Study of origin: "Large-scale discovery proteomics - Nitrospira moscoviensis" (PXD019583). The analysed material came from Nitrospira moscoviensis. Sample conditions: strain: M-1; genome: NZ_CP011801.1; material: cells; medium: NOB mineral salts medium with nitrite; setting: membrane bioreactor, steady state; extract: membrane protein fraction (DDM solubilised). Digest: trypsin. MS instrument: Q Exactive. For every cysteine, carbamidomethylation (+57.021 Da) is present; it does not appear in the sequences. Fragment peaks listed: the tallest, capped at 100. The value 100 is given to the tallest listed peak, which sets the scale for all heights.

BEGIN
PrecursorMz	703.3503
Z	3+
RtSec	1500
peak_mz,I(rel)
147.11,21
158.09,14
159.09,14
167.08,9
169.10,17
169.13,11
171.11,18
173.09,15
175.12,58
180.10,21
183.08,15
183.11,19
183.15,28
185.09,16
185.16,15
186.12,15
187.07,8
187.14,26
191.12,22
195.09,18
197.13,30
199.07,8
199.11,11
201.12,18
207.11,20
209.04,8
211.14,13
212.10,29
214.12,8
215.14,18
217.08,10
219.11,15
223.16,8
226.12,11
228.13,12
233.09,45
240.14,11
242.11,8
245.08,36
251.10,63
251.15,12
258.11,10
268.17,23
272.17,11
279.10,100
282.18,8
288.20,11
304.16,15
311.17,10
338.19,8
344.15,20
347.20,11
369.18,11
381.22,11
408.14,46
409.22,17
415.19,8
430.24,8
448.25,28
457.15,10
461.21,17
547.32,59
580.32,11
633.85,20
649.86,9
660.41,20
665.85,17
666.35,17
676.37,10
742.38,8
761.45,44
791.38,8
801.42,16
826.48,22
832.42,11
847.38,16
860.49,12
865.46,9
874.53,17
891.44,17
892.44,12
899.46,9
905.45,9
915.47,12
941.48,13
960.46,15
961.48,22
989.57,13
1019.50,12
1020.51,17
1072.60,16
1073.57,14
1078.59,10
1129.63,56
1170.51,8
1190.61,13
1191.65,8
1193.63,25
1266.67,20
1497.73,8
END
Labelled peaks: y1 = 175.12 | y3 = 347.20 | y4 = 448.25 | y5 = 547.32 | y6 = 660.41 | y7 = 761.45 | y9 = 989.57 | y11 = 1193.63 | y12++ = 665.85 | y15++ = 801.42 | y17++ = 915.47 | b2 = 279.10 | b3 = 408.14 | y1-NH3 = 158.09 | y4-H2O = 430.24 | y10-CH4SO = 1072.60 | y11-CH4SO = 1129.63 | y12-CH4SO++ = 633.85 | b11-CH4SO = 1170.51 | b14-CH4SO = 1497.73 | a2 = 251.10 | internal-SIH = 338.19 | internal-DEV = 344.15 | internal-ASIH = 409.22 | internal-HGM[+15.9949]D = 457.15 | y12++ isotope = 666.35
Best match: YDEVASIHGM[+15.9949]DITIVTTAR (confident)
Explained intensity: 39%; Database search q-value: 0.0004; Protein match: Large ribosomal subunit protein uL5 (rplE, A0A0K2G9J7); Taxon: Nitrospira moscoviensis; Precursor neutral mass: 2107.029 Da; Order not fixed by the main ion series: Y1-D2, A5-I7, G9-M10, D11-I12, T17-A18